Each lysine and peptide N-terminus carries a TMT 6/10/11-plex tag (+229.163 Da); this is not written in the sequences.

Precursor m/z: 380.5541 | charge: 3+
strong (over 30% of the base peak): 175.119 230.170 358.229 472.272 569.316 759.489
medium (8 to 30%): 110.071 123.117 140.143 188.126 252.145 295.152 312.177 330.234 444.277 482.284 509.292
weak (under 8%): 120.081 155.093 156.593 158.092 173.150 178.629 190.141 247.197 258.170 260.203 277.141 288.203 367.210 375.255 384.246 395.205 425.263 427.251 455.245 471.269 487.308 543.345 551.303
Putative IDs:
1. QNVSGLHR (secure)
Modified residues: only the fixed ones
Bond coverage: 7 of 7
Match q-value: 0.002
Measured neutral mass: 1138.640 Da
Labelled peaks:
imm H 110.071
y2^2 156.593
y1-NH3 158.092
y1 175.119
cleaved tag 230.170
y2-NH3 295.152
y2 312.177
a1 330.234
b1 358.229
internal-SGLH 395.205
y3 425.263
a2 444.277
b2-NH3 455.245
b2 472.272
y4 482.284
a3 543.345
y5-H2O 551.303
y5 569.316

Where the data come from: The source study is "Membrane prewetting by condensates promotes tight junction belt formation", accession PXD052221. Biological source: Canis lupus familiaris. Time-resolved APEX2 proximity proteomics of ZO-1 in MDCK-II cells after a calcium switch, to follow how tight junction composition changes during belt assembly. Samples are compared with the calcium-depleted state (time zero) using TMT10plex labelling. Conditions of this sample: strain: MDCK-II. Cleavage enzyme: trypsin. Instrument | Orbitrap Fusion Lumos.